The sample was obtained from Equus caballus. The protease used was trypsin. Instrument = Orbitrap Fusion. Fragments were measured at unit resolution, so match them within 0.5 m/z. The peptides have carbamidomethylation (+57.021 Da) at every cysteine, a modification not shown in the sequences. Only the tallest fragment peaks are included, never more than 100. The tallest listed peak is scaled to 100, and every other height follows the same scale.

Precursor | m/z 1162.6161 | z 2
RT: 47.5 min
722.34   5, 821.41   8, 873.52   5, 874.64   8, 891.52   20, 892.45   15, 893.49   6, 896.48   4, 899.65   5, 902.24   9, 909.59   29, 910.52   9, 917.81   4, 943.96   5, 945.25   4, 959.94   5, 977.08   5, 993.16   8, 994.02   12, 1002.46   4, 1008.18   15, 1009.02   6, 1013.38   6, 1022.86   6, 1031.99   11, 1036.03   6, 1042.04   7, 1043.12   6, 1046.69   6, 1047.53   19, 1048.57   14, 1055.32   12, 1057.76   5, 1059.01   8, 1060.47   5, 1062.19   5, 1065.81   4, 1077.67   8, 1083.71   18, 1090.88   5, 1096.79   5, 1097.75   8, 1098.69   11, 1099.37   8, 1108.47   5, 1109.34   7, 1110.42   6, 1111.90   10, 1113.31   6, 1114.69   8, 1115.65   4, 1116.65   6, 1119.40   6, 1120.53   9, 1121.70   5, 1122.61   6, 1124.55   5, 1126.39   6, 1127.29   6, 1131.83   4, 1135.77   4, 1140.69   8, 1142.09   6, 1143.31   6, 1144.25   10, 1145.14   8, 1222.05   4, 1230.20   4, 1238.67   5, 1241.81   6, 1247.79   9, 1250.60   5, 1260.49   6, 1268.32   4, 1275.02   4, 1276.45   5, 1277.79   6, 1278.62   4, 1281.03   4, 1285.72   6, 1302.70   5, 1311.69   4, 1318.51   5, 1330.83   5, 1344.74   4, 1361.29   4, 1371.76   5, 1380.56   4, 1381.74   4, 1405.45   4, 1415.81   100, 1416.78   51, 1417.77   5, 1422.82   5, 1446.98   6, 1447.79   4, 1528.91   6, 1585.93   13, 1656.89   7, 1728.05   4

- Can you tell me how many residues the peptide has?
  Peptide length = 24 residues.

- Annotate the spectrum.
  1047.53 = y9 | 1247.79 = y11 +SL | 1415.81 = y13 +PA | 1528.91 = y14 +I | 1585.93 = y15 +G | 1656.89 = y16 +A | 1728.05 = y17 +A | 1055.32 = y21++ | 1083.71 = y22++ +G | 909.59 = b11 | 1077.67 = b13 +PA | 1277.79 = b15 +SL | 891.52 = b11-H2O | 910.52 = b11 isotope | 1048.57 = y9 isotope | 1278.62 = b15 isotope | 1416.78 = y13 isotope

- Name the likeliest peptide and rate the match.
  ASGPGLNAAGIPASLPVEFTIDAR - 99%

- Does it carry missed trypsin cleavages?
  There are none.

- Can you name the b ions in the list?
  b11, b13 and b15.